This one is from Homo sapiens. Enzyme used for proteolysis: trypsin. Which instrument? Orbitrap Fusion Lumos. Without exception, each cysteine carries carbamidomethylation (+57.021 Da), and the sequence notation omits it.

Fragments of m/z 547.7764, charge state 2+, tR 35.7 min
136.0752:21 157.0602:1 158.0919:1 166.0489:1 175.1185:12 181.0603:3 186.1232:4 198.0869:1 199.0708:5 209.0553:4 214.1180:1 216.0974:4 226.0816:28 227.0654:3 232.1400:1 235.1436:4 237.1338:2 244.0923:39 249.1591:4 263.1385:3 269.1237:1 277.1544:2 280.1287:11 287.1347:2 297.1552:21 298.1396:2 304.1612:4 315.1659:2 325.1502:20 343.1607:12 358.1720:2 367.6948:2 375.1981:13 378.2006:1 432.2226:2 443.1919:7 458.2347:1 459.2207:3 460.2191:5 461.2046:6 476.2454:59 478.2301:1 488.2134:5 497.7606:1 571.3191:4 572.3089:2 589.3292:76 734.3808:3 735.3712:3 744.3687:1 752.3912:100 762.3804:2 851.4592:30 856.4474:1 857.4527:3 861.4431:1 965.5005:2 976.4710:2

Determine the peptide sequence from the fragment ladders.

From precursor m/z 547.7764 and charge 2+, the neutral mass comes to 1093.538 Da.

The y series goes from the C-terminus, and its starting value is water plus a proton (19.018):
y1 175.1185: +156.1007 = R
y2 304.1612: +129.0427 = E
y3 375.1981: +71.0369 = A
y4 476.2454: +101.0473 = T
y5 589.3292: +113.0838 = L/I
y6 752.3912: +163.0620 = Y
y7 851.4592: +99.0680 = V
y8 965.5005: +114.0413 = N
What remains between the final y ion and the whole peptide (MH+)? 129.05 = E

b ions read from the N-terminal end; the starting point is a proton (1.007):
b2 244.0923: +243.0850 = possibly D + Q, or E + N, or G + W (order not shown)
b3 343.1607: +99.0684 = V

The spectrum is assigned to ENVYLTAER, calculated mass 1093.540 Da. The masses do not tell L from I, so that choice is not read from the ladders.

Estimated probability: 99%
Labelled peaks: imm. Y (136.0752) | y(1)-NH3 (158.0919) | y(1) (175.1185) | internal NV-CO (186.1232) | internal NV (214.1180) | a(2) (216.0974) | b(2)-H2O (226.0816) | b(2)-NH3 (227.0654) | internal VY-CO (235.1436) | b(2) (244.0923) | internal YL-CO (249.1591) | internal VY (263.1385) | internal YL (277.1544) | y(2)-NH3 (287.1347) | y(2) (304.1612) | a(3) (315.1659) | b(3)-H2O (325.1502) | b(3) (343.1607) | y(3)-NH3 (358.1720) | y(6)-H2O^2 (367.6948) | y(3) (375.1981) | internal YLT (378.2006) | y(4)-H2O (458.2347) | y(4)-NH3 (459.2207) | y(4) (476.2454) | b(4)-H2O (488.2134) | y(5)-H2O (571.3191) | y(5) (589.3292) | y(6)-H2O (734.3808) | y(6)-NH3 (735.3712) | y(6) (752.3912) | y(7) (851.4592) | y(8) (965.5005)